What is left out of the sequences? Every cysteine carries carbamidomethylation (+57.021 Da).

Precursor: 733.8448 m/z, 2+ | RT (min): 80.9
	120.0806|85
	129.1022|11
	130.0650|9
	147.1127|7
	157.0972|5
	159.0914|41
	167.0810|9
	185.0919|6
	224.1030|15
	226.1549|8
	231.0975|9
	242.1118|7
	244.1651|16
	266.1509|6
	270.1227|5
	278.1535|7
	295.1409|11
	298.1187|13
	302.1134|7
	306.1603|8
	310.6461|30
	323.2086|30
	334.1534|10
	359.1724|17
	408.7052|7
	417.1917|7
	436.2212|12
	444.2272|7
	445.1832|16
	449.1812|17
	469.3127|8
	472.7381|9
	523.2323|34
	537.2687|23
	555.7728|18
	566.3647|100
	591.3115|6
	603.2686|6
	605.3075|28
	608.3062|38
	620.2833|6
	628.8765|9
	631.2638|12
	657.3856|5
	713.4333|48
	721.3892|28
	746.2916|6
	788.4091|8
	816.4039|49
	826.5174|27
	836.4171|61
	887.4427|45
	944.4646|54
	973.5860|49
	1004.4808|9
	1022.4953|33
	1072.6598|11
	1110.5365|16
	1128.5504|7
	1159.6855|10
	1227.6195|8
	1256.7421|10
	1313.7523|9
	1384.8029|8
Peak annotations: 147.11 = y(1) +K, 278.15 = y(2) +M, 436.22 = y(4) +GT, 537.27 = y(5) +T, 608.31 = y(6) +A, 721.39 = y(7) +L, 836.42 = y(8) +D, 1022.50 = y(9) +W, 298.12 = b(2) +(-18.01)-EW, 445.18 = b(3) +F, 631.26 = b(4) +W, 746.29 = b(5) +D, 129.10 = y(1)-H2O, 1004.48 = y(9)-H2O, 270.12 = a(2), 417.19 = a(3), 603.27 = a(4), 449.18 = int(FWD), 120.08 = imm F, 159.09 = imm W
Sequence: (-18.01)-EWFWDLATGTMK
Confidence in the match: more likely than not, 75%
Runners-up: none found
Observed mass: 1465.675 Da

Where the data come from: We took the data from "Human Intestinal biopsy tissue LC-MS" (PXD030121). The biological source of the sample is Homo sapiens. Sample conditions: material: colon biopsy tissue; clinical group: severe ulcerative colitis; treatment: none (no infliximab history). The enzyme used for digestion was trypsin. Fragment spectra were generated by HCD and measured on Orbitrap Exploris 480.